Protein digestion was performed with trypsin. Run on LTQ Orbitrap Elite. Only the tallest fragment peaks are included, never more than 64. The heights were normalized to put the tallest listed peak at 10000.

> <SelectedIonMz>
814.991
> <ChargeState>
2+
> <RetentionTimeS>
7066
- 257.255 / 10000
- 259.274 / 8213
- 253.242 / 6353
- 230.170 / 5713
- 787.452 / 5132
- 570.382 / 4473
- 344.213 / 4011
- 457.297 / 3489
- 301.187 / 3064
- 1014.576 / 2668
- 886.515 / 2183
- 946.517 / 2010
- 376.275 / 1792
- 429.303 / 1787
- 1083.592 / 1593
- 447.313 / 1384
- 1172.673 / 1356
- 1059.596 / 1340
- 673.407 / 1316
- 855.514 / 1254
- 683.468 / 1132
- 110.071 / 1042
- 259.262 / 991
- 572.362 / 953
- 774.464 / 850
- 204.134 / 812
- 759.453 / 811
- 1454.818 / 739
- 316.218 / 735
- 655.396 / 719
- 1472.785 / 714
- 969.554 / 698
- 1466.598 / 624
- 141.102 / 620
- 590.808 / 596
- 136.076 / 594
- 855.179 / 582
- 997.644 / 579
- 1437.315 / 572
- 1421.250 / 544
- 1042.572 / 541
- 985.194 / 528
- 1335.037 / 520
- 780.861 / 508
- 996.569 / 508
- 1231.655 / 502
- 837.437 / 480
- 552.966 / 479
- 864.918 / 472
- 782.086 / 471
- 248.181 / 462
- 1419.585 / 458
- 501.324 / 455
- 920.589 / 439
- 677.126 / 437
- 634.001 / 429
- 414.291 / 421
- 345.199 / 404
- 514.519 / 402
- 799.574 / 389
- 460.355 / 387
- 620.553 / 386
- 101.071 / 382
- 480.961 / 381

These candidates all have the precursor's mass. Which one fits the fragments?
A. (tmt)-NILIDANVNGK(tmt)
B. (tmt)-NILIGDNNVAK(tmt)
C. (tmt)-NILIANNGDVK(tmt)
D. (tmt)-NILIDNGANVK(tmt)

Result: B, (tmt)-NILIGDNNVAK(tmt). Compare the matched b and y ions: 8 for A, 13 for B, 8 for C and 9 for D.

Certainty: confident, 99%
Fragment annotation:
whole tag 230.17
b3+ 570.38
b1+ 344.21
b2+ 457.30
y7+ 946.52
y1+ 376.28
a2+ 429.30
b8+ 1083.59
y2+ 447.31
y9+ 1172.67
y8+ 1059.60
b6+ 855.51
b4+ 683.47
y5+ 774.46
a1+ 316.22
b7+ 969.55
y8-NH3+ 1042.57